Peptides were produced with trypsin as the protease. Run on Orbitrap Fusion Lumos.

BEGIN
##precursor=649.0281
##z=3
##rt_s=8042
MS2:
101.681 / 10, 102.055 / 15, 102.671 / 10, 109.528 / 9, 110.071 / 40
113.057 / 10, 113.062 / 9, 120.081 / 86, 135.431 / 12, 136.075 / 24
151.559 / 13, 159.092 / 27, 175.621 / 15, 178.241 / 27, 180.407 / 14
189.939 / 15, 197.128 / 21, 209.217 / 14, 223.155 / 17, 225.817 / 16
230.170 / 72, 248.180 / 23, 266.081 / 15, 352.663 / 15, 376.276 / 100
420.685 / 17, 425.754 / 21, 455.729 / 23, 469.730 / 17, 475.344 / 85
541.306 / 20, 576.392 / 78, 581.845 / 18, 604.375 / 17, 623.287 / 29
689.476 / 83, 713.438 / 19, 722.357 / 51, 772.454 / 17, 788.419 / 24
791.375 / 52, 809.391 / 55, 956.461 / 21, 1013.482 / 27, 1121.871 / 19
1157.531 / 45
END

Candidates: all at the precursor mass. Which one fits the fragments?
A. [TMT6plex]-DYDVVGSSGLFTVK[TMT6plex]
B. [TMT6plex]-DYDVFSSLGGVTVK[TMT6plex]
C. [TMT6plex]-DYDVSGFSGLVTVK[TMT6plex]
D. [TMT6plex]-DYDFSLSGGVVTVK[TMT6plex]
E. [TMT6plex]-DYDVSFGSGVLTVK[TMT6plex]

E
Matched fragment ions of the b and y series: 5 for A, 6 for B, 8 for C, 4 for D and 10 for E.

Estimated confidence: 0.99
Fragment assignments: 120.081: imm F; 136.075: imm Y; 230.170: cleaved tag; 376.276: y1; 475.344: y2; 576.392: y3; 623.287: b3; 689.476: y4; 722.357: b4; 791.375: b5-H2O; 809.391: b5; 956.461: b6; 1013.482: b7; 1157.531: b9